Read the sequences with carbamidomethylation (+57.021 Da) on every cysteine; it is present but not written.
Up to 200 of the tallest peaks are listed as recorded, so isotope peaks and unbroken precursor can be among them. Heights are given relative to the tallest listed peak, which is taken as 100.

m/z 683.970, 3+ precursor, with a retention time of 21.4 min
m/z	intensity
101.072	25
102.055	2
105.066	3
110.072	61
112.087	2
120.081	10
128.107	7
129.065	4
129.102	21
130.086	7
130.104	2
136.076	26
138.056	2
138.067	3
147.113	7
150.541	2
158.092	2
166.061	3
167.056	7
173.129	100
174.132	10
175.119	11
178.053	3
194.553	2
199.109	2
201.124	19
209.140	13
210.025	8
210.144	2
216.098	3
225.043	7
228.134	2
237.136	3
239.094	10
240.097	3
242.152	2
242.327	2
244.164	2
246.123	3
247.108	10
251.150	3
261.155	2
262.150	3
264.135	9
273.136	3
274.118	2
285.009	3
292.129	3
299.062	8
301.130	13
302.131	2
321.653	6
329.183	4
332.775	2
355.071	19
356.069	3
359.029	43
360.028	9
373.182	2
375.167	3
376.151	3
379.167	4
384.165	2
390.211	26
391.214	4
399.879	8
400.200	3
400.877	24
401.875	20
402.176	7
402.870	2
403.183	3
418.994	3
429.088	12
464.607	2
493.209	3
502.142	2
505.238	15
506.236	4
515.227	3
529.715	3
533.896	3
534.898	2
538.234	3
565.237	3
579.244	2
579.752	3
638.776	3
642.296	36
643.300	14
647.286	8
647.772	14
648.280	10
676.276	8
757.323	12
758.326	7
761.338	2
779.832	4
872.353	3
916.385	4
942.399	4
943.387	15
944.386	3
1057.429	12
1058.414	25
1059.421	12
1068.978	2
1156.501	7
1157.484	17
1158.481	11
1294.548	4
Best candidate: SIQYTYHVDAN(deam)DHDQSR
Confidence: very high, 99%
PTMs: deamidation on N11
Elemental formula: C86H124N26O33
Calculated mass: 2048.8824 Da
Bonds covered: 14 of 16
Source protein: Semenogelin-1 (SEMG1, P04279)
Order not fixed by the main ion series: S1-I2, T5-Y6
Annotated peaks: 173.13 [a2], 110.07 [immonium H], 642.30 [y5], 136.08 [immonium Y], 390.21 [y3], 1058.41 [y9], 101.07 [immonium Q], 201.12 [b2], 1157.48 [y10], 505.24 [y4], 943.39 [y8], 643.30 [y5 isotope], 647.77 [y11++], 209.14 [int HV-CO], 301.13 [int YH], 757.32 [y6], 1059.42 [y9 isotope], 175.12 [y1], 1158.48 [y10 isotope], 174.13 [a2 isotope], 648.28 [y11++ isotope], 264.14 [int QY-CO], 647.29 [b11++], 758.33 [y6 isotope], 402.18 [int TYH], 321.65 [y5++], 329.18 [b3], 916.39 [y15-H2O++], 379.17 [y6++], 1294.55 [y11], 506.24 [y4 isotope], 779.83 [y13++], 391.21 [y3 isotope], 292.13 [int QY], 237.14 [int HV], 216.10 [int QS], 872.35 [y7], 944.39 [y8 isotope], 638.78 [b11-NH3++], 262.15 [y2], 515.23 [int YHVD], 273.14 [int YH-CO], 403.18 [int TYH isotope], 400.20 [int YHV], 529.72 [y9++], 242.15 [int IQ], 112.09 [immonium R-NH3], 579.24 [y10++], 373.18 [y3-NH3], 302.13 [int YH isotope], 158.09 [y1-NH3], 384.17 [int TYH-H2O], 210.14 [int HV-CO isotope]

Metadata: Species of origin: Homo sapiens. Conditions of this sample: material: ejaculated spermatozoa. The experiment used HCD for fragmentation.